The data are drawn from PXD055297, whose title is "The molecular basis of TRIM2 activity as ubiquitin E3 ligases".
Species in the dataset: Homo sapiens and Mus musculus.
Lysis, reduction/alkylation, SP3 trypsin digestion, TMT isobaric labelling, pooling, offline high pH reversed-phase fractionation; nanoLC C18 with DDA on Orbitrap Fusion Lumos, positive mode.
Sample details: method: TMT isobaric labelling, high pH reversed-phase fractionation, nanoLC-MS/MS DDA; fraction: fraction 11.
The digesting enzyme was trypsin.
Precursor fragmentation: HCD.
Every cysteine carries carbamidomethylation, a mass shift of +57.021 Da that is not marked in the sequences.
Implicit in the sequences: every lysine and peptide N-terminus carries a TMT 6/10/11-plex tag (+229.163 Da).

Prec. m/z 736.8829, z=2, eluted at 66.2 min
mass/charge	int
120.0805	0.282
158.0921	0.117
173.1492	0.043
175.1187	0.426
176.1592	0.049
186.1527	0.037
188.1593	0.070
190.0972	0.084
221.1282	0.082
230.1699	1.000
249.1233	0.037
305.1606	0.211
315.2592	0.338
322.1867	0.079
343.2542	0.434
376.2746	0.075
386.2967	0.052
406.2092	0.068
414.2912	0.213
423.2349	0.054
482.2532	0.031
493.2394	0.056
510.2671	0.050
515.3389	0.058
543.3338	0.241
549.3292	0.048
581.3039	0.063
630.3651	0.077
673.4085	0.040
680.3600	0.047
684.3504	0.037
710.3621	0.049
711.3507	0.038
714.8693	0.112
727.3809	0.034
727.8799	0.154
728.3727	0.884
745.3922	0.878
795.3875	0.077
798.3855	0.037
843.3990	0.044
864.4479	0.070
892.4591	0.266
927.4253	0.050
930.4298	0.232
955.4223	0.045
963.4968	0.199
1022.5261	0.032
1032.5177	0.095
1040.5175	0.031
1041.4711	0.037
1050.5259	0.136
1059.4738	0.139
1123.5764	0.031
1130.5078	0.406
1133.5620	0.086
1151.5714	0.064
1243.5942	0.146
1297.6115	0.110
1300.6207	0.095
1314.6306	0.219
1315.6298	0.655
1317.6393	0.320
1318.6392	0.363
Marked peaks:
175.1187	y1
322.1867	y2
423.2349	y3
510.2671	y4
581.3039	y5
728.3727	y6
843.3990	y7
930.4298	y8
1059.4738	y9
1130.5078	y10
343.2542	b1
414.2912	b2
543.3338	b3
630.3651	b4
745.3922	b5
892.4591	b6
963.4968	b7
1050.5259	b8
1151.5714	b9
158.0921	y1-NH3
305.1606	y2-NH3
406.2092	y3-NH3
493.2394	y4-NH3
710.3621	y6-H2O
711.3507	y6-NH3
1041.4711	y9-H2O
727.3809	b5-H2O
1032.5177	b8-H2O
1133.5620	b9-H2O
315.2592	a1
386.2967	a2
515.3389	a3
1123.5764	a9
727.8799	p-H2O 2+
221.1282	int(TF-CO)
249.1233	int(TF)
120.0805	Imm-F
230.1699	cleaved tag
Peptide matches:
- LAESDFASTFR, 99%
Modified residues: only the fixed ones; Theoretical neutral mass: 1471.7510 Da; Precursor mass error: +0.2 ppm; Share of listed intensity explained: 73%; Bonds covered: 10 of 10; Precursor neutral mass: 1471.751 Da; Peptide ends: one end was not made by the enzyme